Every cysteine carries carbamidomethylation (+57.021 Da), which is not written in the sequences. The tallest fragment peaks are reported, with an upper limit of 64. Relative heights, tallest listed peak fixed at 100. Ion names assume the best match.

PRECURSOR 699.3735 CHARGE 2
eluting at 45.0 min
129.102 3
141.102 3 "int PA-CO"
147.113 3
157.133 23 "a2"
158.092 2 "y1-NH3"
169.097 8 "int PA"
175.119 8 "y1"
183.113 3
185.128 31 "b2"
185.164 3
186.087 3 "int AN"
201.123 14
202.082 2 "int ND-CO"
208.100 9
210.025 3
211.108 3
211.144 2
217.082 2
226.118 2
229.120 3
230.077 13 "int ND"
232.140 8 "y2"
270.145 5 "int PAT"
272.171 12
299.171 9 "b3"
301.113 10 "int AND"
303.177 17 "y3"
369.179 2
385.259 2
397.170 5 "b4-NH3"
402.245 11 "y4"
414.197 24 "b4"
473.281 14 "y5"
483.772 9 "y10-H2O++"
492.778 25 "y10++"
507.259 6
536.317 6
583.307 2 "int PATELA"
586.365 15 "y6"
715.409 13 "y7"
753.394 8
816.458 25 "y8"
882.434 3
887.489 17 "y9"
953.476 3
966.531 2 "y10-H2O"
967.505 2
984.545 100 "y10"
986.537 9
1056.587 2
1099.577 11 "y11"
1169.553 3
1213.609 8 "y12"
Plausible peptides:
* LANDPATELAVAGR: 0.99
Formula: C59H100N18O21 | Intensity explained: 80% | Protein match: 2-oxo-4-hydroxy-4-carboxy-5-ureidoimidazoline decarboxylase (RAM_09780, A0A9R0NTN7) | Position in protein: 120-133

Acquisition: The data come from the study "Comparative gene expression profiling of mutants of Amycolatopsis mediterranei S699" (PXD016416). Material from Amycolatopsis mediterranei S699 was analysed. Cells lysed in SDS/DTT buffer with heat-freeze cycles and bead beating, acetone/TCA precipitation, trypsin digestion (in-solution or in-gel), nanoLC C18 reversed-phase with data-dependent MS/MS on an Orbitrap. Recorded for this sample: material: cells. Peptides were produced with trypsin as the protease. The instrument used was Q Exactive.